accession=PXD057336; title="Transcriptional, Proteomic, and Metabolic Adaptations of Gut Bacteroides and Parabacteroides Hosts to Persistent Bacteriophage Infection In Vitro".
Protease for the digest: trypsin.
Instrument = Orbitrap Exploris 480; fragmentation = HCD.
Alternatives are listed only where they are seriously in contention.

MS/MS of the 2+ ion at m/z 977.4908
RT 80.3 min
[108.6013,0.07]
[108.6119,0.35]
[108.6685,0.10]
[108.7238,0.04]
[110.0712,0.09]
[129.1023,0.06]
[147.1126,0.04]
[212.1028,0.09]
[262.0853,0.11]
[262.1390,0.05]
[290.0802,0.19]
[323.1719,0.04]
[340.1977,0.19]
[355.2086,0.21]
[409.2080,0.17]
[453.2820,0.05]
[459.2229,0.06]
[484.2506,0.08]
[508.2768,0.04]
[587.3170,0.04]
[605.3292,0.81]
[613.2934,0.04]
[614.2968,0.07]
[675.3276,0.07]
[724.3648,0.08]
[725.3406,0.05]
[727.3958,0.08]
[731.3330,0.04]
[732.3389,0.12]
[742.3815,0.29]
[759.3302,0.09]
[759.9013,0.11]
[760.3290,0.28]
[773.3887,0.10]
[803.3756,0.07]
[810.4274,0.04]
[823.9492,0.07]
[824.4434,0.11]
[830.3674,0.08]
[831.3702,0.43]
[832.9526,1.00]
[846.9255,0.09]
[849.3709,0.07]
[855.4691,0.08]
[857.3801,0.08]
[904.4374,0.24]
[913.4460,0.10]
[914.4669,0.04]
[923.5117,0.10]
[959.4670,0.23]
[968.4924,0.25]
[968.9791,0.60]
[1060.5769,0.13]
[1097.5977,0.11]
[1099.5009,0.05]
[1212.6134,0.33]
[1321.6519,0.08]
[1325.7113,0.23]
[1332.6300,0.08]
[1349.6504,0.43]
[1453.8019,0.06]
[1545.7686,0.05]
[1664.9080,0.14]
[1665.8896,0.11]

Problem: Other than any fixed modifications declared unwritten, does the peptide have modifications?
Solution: Yep: carbamidomethylation on C1.

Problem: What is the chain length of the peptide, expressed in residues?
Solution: 16 residues in total.

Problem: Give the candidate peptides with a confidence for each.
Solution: C[Carbamidomethyl]EPNKLDELLHPVFDK
Confidence: 0.99
Not ruled out: nothing close

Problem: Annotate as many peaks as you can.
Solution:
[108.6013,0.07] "?"
[108.6119,0.35] "?"
[108.6685,0.10] "?"
[108.7238,0.04] "?"
[110.0712,0.09] "H immonium"
[129.1023,0.06] "y1-H2O"
[147.1126,0.04] "y1"
[212.1028,0.09] "internal PN"
[262.0853,0.11] "a2"
[262.1390,0.05] "y2"
[290.0802,0.19] "b2"
[323.1719,0.04] "?"
[340.1977,0.19] "internal PNK"
[355.2086,0.21] "?"
[409.2080,0.17] "y3"
[453.2820,0.05] "internal PNKL"
[459.2229,0.06] "internal PVFD"
[484.2506,0.08] "?"
[508.2768,0.04] "y4"
[587.3170,0.04] "y5-H2O"
[605.3292,0.81] "y5"
[613.2934,0.04] "?"
[614.2968,0.07] "?"
[675.3276,0.07] "b11++"
[724.3648,0.08] "?"
[725.3406,0.05] "?"
[727.3958,0.08] "?"
[731.3330,0.04] "?"
[732.3389,0.12] "?"
[742.3815,0.29] "y6"
[759.3302,0.09] "?"
[759.9013,0.11] "?"
[760.3290,0.28] "?"
[773.3887,0.10] "b13++"
[803.3756,0.07] "?"
[810.4274,0.04] "?"
[823.9492,0.07] "y14-H2O++"
[824.4434,0.11] "y14-NH3++"
[830.3674,0.08] "?"
[831.3702,0.43] "?"
[832.9526,1.00] "y14++"
[846.9255,0.09] "b14++"
[849.3709,0.07] "?"
[855.4691,0.08] "y7"
[857.3801,0.08] "b7"
[904.4374,0.24] "b15++"
[913.4460,0.10] "?"
[914.4669,0.04] "?"
[923.5117,0.10] "?"
[959.4670,0.23] "?"
[968.4924,0.25] "precursor-H2O++"
[968.9791,0.60] "precursor-NH3++"
[1060.5769,0.13] "?"
[1097.5977,0.11] "y9"
[1099.5009,0.05] "b9"
[1212.6134,0.33] "?"
[1321.6519,0.08] "a11"
[1325.7113,0.23] "y11"
[1332.6300,0.08] "b11-NH3"
[1349.6504,0.43] "b11"
[1453.8019,0.06] "y12"
[1545.7686,0.05] "b13"
[1664.9080,0.14] "y14"
[1665.8896,0.11] "?"

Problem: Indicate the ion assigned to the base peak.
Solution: m/z: 832.9526 | Ion: y14++ | Description: the last 14 residues (PNKLDELLHPVFDK), charge 2+